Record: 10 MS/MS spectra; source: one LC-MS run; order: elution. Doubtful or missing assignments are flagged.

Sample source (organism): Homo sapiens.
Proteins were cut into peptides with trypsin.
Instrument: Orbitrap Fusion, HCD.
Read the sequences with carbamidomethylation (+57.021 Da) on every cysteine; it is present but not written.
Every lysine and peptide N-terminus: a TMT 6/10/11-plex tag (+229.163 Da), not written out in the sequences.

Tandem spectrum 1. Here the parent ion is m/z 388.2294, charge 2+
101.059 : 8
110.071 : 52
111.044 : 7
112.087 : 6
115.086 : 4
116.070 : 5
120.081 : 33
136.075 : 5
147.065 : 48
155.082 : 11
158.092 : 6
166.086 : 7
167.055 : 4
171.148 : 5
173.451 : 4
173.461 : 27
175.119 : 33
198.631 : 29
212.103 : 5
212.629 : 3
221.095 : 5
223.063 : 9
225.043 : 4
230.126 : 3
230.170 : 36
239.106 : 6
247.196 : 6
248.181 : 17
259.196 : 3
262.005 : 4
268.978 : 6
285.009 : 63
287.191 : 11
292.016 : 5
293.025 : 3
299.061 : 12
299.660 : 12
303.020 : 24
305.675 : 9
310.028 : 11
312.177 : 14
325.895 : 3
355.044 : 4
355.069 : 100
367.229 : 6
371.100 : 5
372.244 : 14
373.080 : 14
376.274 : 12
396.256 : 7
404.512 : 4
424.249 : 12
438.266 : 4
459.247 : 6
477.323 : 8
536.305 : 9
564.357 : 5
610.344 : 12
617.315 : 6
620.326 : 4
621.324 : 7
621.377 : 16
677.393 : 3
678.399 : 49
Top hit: unidentified

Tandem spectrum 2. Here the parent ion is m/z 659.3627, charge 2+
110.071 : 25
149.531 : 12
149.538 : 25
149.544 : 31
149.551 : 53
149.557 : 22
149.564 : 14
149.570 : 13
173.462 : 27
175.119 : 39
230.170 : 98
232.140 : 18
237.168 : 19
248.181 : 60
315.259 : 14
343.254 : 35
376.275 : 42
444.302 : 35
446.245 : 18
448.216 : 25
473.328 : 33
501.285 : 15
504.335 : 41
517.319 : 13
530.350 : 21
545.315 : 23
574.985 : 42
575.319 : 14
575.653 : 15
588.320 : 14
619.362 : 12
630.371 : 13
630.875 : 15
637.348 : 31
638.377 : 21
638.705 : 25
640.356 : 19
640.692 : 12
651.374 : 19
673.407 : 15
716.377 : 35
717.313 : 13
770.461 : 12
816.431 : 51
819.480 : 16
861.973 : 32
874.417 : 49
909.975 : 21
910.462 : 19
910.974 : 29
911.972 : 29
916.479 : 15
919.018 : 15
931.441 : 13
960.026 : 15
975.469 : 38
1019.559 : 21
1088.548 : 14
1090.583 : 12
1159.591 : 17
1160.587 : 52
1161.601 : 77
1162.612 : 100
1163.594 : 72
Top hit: LTPNTCVQR - 65%
Labelled peaks:
y1+: 175.119
y7+: 874.417
y8+: 975.469
b1+: 343.254
b2+: 444.302
b6+: 916.479
b4-NH3+: 638.377
a1+: 315.259
whole tag: 230.170

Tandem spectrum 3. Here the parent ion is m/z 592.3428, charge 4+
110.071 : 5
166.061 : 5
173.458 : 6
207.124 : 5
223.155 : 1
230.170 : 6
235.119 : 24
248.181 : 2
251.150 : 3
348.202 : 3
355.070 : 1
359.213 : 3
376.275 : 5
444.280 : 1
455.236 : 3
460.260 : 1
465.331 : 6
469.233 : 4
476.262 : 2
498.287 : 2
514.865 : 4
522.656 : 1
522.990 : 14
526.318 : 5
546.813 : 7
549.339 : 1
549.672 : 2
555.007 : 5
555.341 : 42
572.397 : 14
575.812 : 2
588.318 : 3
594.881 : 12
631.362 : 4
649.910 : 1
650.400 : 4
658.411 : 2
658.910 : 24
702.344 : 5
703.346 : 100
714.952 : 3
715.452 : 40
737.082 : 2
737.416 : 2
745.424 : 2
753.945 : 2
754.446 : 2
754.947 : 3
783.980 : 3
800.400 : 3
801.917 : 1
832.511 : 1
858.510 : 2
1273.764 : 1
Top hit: unassigned

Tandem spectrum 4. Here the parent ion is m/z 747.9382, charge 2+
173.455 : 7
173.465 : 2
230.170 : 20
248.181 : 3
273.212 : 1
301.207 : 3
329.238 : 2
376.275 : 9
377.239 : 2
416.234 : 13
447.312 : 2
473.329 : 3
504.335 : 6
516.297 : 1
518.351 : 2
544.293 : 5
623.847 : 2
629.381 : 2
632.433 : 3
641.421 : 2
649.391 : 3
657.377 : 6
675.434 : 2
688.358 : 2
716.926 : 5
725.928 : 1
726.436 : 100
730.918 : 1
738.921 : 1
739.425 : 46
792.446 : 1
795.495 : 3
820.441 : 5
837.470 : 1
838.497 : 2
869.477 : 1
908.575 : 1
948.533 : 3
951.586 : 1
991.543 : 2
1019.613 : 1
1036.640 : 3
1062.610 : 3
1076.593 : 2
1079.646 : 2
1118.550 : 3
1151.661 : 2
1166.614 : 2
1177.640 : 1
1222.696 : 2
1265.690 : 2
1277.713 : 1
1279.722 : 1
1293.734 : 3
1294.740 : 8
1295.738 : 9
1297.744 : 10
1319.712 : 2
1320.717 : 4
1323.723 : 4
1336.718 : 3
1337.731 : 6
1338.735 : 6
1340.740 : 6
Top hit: unknown

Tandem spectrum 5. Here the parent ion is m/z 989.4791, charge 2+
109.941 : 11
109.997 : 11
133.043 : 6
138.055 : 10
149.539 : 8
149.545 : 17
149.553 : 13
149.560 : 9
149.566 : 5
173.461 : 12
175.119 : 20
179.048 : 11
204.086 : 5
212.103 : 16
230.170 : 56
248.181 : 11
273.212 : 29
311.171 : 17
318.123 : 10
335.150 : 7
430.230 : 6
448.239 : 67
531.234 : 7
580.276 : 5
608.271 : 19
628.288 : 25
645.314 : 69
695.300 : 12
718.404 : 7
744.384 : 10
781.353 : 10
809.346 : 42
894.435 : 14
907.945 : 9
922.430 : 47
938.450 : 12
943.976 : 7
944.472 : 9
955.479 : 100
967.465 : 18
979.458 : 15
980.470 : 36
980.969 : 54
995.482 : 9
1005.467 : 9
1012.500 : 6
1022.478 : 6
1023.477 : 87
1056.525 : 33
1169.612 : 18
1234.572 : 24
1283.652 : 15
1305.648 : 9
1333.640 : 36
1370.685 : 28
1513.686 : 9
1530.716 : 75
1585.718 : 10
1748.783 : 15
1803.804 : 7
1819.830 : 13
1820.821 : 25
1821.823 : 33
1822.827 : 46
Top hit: unidentified

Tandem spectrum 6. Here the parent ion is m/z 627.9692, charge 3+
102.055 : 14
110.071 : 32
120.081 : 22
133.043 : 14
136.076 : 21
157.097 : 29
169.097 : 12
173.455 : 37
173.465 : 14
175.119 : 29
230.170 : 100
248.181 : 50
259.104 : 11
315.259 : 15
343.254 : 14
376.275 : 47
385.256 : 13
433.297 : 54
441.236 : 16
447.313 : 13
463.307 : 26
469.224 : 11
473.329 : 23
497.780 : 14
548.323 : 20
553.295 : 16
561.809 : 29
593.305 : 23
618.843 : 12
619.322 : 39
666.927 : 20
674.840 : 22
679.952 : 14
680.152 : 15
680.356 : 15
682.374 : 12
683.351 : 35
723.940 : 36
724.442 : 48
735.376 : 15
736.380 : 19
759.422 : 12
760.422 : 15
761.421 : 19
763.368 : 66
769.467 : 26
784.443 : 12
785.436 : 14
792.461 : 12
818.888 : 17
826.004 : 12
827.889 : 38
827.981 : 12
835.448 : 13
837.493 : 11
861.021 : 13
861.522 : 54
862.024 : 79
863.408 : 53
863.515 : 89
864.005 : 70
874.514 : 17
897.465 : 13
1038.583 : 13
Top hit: no confident match

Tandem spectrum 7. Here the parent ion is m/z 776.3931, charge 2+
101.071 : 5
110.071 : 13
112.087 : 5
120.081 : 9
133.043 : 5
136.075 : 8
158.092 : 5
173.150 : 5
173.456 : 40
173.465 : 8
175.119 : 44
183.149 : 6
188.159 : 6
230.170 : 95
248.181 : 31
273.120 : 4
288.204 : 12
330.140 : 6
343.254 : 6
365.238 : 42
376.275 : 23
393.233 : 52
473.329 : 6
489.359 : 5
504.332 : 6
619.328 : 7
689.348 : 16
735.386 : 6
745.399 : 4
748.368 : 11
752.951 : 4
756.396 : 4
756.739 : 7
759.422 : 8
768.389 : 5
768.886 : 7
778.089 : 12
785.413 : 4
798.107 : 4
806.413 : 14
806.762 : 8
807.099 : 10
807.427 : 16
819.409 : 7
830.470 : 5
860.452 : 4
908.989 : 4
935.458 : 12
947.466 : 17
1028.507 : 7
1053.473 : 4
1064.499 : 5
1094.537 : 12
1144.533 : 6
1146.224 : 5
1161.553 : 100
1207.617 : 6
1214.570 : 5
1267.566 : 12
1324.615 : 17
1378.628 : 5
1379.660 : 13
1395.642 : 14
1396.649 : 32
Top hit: unidentified

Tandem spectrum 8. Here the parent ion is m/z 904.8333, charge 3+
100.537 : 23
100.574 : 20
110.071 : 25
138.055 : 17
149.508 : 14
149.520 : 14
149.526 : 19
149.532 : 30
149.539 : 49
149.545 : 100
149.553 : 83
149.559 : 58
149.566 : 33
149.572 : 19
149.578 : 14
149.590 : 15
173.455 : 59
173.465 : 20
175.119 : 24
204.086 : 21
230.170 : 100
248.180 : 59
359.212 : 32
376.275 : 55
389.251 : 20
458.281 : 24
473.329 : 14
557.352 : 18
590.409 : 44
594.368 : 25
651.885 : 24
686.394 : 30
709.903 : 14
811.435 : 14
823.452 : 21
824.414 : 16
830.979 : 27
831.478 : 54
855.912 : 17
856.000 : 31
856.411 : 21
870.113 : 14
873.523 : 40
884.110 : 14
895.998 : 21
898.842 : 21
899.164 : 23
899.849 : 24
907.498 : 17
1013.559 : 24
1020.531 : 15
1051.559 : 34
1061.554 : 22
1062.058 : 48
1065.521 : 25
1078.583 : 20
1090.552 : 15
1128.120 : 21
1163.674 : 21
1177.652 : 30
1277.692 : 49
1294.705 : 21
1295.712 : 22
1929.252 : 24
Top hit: unknown
Part of the spectrum fits: EVVEHVEPLRPYESLDTLK/3 at m/z 904.51, with y1+ 376.275, b2+ 458.281, b3+ 557.352, y3+ 590.409, b4+ 686.394, b5+ 823.452, b7+ 1051.559, y9+ 1294.705

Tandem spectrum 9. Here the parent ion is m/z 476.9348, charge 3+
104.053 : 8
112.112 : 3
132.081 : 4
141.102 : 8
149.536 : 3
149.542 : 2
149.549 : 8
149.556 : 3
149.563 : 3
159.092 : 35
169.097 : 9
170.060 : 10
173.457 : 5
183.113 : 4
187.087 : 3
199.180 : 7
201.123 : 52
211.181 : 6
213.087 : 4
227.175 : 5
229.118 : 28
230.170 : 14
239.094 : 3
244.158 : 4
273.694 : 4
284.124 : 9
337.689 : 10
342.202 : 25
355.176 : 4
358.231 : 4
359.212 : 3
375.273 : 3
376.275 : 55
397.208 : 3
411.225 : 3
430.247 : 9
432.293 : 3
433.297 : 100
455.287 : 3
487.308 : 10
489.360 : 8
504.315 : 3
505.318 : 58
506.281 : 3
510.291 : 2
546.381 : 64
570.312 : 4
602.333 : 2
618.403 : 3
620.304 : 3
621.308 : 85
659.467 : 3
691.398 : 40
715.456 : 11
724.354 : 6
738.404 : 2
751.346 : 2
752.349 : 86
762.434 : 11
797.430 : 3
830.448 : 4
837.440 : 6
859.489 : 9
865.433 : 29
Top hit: no reliable match

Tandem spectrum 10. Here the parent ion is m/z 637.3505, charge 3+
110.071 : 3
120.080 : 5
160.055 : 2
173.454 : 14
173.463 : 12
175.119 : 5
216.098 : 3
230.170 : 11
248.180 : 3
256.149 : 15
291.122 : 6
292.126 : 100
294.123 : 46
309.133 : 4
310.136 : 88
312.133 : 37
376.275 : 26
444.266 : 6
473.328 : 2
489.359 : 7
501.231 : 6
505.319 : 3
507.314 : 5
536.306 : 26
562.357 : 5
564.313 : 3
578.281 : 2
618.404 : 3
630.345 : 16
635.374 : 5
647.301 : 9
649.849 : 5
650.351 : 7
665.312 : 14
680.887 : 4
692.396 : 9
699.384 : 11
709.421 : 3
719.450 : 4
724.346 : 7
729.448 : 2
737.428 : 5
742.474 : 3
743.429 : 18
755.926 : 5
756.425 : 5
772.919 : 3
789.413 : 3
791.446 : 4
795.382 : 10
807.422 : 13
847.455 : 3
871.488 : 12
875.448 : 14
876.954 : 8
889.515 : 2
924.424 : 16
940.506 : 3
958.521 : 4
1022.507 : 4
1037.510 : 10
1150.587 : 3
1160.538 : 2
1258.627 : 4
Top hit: no peptide assigned
Part of the spectrum fits: CSTSPLLEACEFLR/3 at m/z 637.99, with y1+ 175.119, y4+ 564.313, b3+ 578.281, b4+ 665.312, y5+ 724.346, y6+ 795.382, b6+ 875.448, y7+ 924.424, y8+ 1037.510, y9+ 1150.587